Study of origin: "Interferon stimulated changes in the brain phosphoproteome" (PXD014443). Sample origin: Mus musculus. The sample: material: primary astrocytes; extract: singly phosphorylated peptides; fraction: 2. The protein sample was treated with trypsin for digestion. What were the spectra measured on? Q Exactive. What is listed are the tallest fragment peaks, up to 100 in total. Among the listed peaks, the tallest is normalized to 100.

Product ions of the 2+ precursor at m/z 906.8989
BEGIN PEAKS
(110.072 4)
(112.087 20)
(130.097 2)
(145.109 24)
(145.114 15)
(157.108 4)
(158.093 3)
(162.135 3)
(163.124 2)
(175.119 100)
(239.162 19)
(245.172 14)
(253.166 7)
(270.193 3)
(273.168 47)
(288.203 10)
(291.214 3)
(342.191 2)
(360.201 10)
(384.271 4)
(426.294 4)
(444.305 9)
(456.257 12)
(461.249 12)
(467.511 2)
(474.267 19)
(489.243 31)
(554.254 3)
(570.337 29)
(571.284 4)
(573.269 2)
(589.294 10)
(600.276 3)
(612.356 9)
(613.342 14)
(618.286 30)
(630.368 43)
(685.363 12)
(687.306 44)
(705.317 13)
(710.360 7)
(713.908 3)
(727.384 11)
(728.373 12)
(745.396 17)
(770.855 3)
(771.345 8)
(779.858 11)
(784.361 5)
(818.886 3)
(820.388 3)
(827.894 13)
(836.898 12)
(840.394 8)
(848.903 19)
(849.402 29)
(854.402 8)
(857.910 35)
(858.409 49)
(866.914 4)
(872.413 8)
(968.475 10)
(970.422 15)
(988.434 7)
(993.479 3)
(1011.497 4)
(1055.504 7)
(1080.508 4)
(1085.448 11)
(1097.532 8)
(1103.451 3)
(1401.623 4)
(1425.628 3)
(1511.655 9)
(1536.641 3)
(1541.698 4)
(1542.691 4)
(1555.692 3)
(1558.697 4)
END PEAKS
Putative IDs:
  [iTRAQ4plex]-QSEES[Phospho]PADDGELRR | 99%
Modifications: an iTRAQ 4-plex tag on the N-terminus and phosphorylation on S5; Chemical formula: C66[13C]3H114N22[15N]O32P; Theoretical neutral mass: 1811.7809 Da; Mass error: +1.3 ppm; Backbone bonds with an ion: 8 of 13; Protein match: Transcriptional regulator ATRX (Atrx, Q61687); Location: 1286-1299; Species: Mus musculus; Precursor neutral mass: 1811.783 Da; Stretches of unproven order: S5-D8, G10-E11, L12-R13
Explained peaks: imm R-NH3 (112.09); intact tag (145.11); y1-H2O (157.11); y1-NH3 (158.09); y1 (175.12); a1 (245.17); internal-LR (270.19); b1 (273.17); b2-H2O (342.19); b2 (360.20); y3-H2O (426.29); y3 (444.31); internal-GELR (456.26); a3 (461.25); b3 (489.24); b4-H2O (600.28); y5-H2O (612.36); y5-NH3 (613.34); b4 (618.29); y5 (630.37); b5-H3PO4 (687.31); y6-H2O (727.38); y6-NH3 (728.37); y6 (745.40); b13-H3PO4++ (770.86); b6-H3PO4 (784.36); precursor-H3PO4++ (857.91); precursor-H3PO4++ isotope (858.41); b8-H3PO4 (970.42); b9-H3PO4 (1085.45); y10-H3PO4 (1097.53)